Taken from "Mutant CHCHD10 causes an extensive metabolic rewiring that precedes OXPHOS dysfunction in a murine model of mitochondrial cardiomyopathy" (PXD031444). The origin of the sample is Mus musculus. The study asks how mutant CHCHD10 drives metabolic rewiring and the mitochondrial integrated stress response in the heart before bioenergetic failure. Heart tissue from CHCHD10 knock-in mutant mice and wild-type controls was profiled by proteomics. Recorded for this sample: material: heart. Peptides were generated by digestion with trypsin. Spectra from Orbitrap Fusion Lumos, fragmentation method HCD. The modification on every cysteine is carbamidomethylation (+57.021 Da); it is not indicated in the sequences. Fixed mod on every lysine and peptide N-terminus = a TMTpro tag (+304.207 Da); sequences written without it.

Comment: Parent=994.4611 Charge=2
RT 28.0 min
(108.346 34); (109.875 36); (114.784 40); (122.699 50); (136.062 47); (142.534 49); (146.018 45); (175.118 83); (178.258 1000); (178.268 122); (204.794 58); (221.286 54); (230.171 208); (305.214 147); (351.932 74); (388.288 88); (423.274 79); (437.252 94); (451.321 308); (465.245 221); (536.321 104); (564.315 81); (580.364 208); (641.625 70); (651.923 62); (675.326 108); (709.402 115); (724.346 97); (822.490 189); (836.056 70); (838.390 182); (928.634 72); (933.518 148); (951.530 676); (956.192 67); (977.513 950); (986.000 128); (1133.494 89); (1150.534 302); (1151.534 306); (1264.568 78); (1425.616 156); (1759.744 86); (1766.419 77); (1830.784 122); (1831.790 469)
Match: CVCNPGYTGPACATR (0.90)
Modified residues: only the fixed ones
Explained intensity: 23%
Cleavages seen: 6 of 14
Observed mass: 1986.908 Da
Stretches of unproven order: P5-G9, P10-T14
Annotation: 175.12 (y1); 675.33 (y6); 1150.53 (y11); 1264.57 (y12); 465.25 (b1); 564.32 (b2); 724.35 (b3); 838.39 (b4); 437.25 (a1); 536.32 (a2); 305.21 (tag ion); 1151.53 (y11+i)